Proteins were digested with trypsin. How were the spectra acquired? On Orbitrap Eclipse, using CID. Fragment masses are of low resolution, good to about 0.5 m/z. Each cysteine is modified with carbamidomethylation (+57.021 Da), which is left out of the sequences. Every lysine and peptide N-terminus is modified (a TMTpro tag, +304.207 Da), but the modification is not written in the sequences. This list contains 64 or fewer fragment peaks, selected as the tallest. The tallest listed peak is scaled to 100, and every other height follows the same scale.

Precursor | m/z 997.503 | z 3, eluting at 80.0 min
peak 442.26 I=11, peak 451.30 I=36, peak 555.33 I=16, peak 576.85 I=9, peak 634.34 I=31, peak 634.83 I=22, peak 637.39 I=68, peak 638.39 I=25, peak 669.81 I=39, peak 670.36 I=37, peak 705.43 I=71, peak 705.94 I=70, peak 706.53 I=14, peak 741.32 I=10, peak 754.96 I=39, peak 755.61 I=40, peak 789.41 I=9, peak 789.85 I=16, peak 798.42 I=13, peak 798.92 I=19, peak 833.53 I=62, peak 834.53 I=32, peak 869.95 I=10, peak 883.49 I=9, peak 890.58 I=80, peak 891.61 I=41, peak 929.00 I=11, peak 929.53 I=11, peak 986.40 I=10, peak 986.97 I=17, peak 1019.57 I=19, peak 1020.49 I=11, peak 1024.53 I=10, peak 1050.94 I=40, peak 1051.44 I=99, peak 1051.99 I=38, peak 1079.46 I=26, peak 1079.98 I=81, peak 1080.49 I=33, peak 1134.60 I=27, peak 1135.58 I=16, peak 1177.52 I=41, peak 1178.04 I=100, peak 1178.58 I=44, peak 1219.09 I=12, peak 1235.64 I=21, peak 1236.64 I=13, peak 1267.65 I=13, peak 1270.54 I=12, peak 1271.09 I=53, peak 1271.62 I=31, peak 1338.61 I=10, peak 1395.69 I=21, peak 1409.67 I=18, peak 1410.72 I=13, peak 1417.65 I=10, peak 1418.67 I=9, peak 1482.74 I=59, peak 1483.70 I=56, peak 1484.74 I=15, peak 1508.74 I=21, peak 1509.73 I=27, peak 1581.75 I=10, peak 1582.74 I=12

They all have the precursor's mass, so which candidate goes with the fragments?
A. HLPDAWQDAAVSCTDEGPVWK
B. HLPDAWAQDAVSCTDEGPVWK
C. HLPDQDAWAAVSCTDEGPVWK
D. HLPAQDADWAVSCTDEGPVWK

Choose A, HLPDAWQDAAVSCTDEGPVWK.

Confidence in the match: 99%
Assigned peaks: b1 442.26 | y1 451.30 | b2 555.33 | b7^2 576.85 | b8^2 or b3-18 634.34 | y2 637.39 | y2 M+1 638.39 | b9^2 669.81 | b10^2 705.43 | b11^2 754.96 | b12-18^2 789.41 | b12^2 798.42 | y4 833.53 | y4 M+1 834.53 | y5 890.58 | y5 M+1 891.61 | b14^2 929.00 | b15^2 986.40 | y6 1019.57 | y6 M+1 1020.49 | b6 1024.53 | b16^2 1051.44 | b17^2 1079.98 | y7 1134.60 | b19^2 1178.04 | y8 1235.64 | y8 M+1 1236.64 | b8 1267.65 | b20^2 1271.09 | b9 1338.61 | y9 1395.69 | b10 1409.67 | b10 M+1 1410.72 | y10 1482.74 | y10 M+1 1483.70 | b11 1508.74 | y11 1581.75